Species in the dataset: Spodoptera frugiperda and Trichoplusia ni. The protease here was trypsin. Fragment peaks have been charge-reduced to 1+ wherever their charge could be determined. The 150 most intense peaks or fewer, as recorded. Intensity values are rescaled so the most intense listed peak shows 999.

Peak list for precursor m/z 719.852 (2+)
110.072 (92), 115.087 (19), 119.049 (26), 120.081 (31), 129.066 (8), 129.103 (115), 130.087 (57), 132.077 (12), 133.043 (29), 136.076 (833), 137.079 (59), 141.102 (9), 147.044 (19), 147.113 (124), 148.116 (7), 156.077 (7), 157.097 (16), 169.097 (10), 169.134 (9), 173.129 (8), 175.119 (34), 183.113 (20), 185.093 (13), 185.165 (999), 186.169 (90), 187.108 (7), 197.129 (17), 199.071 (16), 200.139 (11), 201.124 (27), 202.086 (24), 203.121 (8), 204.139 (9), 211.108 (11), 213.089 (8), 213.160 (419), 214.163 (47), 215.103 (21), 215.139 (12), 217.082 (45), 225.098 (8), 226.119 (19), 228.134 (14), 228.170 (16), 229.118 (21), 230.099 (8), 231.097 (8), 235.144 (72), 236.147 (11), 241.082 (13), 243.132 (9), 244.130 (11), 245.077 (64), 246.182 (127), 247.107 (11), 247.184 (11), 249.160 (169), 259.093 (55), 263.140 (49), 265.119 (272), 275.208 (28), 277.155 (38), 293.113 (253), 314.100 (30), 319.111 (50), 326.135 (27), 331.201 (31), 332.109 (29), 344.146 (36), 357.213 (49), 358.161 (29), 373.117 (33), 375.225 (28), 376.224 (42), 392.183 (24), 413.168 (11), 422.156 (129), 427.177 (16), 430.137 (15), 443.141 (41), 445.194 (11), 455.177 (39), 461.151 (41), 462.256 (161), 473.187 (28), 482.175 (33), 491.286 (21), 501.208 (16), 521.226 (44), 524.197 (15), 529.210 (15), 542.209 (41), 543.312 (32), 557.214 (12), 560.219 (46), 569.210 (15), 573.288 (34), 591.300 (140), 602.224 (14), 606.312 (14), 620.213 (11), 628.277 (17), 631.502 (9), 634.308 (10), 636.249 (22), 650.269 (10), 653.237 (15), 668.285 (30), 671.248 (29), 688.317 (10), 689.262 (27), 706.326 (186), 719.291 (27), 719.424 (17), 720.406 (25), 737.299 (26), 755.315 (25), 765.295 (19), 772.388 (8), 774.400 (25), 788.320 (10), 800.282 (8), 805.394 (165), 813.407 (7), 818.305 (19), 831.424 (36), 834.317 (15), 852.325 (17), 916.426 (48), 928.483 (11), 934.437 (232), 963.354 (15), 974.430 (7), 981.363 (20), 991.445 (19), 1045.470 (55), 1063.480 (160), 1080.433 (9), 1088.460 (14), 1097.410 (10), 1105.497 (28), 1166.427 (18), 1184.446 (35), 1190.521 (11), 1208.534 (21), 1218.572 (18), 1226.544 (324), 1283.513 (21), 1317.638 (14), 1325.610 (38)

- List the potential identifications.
  IVYEEVDESEVK (almost certain)

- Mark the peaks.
  185.165 a2, 136.076 Y immonium, 213.160 b2, 1226.544 y10, 265.119 int. YE-CO, 293.113 int. YE, 934.437 y8, 706.326 y6, 805.394 y7, 462.256 y4, 1063.480 y9, 591.300 y5, 422.156 int. YEE, 246.182 y2, 147.113 y1, 129.103 y1-H2O, 186.169 a2 isotope, 235.144 int. VY-CO, 245.077 int. DE, 137.079 Y immonium isotope, 130.087 y1-NH3, 1045.470 y9-H2O, 259.093 int. EE, 357.213 y3-H2O, 263.140 int. VY, 916.426 y8-H2O, 214.163 b2 isotope, 217.082 int. ES, 521.226 int. VYEE, 376.224 b3, 461.151 int. DESE, 1325.610 y11, 344.146 int. EVD, 573.288 y5-H2O, 314.100 int. DES-H2O, 332.109 int. DES, 358.161 int. EEV, 375.225 y3, 473.187 int. EEVD, 326.135 int. EVD-H2O, 201.124 int. EV-CO, 392.183 int. VYE, 229.118 int. EV, 215.103 int. VD, 1208.534 y10-H2O, 199.071 int. ES-H2O, 228.170 y2-H2O, 606.312 a5, 241.082 int. EE-H2O, 211.108 int. EV-H2O, 247.184 y2 isotope, 445.194 int. ESEV, 236.147 int. VY-CO isotope, 634.308 b5, 688.317 y6-H2O, 231.097 int. EE-CO, 148.116 y1 isotope, 187.108 int. VD-CO

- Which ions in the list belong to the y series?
  y1, y2, y3, y4, y5, y6, y7, y8, y9, y10 and y11.

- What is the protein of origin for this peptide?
  Dipeptidyl peptidase 9 isoform X1 (LOC118278584, A0A9R0E7J5, Spodoptera frugiperda), residues 262 to 273 (shared; other genes: 2).

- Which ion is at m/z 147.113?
  The m/z 147.113 peak is y1, meaning the last residue (K), charge 1+.